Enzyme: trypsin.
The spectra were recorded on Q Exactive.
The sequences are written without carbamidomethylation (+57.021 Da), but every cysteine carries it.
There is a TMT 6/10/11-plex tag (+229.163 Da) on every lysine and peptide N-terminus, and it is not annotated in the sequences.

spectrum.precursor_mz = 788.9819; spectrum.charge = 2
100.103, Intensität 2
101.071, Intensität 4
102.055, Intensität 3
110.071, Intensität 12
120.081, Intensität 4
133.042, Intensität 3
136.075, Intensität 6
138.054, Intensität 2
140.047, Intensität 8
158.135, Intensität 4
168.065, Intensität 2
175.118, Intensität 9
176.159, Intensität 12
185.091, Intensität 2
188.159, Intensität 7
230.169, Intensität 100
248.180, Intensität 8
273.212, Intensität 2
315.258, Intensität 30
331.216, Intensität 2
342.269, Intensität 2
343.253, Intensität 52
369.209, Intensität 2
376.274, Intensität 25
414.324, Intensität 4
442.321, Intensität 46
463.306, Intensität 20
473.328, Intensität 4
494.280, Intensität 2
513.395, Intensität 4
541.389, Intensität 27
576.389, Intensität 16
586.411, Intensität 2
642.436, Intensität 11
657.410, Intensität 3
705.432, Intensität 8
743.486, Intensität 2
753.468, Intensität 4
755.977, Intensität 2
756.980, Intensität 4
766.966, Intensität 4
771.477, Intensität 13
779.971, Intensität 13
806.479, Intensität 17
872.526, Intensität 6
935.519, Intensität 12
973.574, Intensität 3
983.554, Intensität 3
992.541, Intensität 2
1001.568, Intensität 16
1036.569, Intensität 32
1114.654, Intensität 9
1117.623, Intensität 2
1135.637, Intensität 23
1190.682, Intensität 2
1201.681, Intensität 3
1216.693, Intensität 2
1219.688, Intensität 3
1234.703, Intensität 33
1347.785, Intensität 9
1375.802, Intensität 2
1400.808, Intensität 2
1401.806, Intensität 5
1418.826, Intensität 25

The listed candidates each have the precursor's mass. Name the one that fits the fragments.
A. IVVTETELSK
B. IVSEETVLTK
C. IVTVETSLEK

A

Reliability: 0.99
Labelled peaks: 102.055 = imm(E) | 230.169 = cleaved tag | 315.258 = a1+ | 343.253 = b1+ | 376.274 = y1+ | 414.324 = a2+ | 442.321 = b2+ | 463.306 = y2+ | 513.395 = a3+ | 541.389 = b3+ | 576.389 = y3+ | 642.436 = b4+ | 705.432 = y4+ | 743.486 = a5+ | 753.468 = b5-H2O+ | 771.477 = b5+ | 779.971 = parent-H2O++ | 806.479 = y5+ | 872.526 = b6+ | 935.519 = y6+ | 973.574 = a7+ | 983.554 = b7-H2O+ | 1001.568 = b7+ | 1036.569 = y7+ | 1114.654 = b8+ | 1117.623 = y8-H2O+ | 1135.637 = y8+ | 1201.681 = b9+ | 1216.693 = y9-H2O+ | 1234.703 = y9+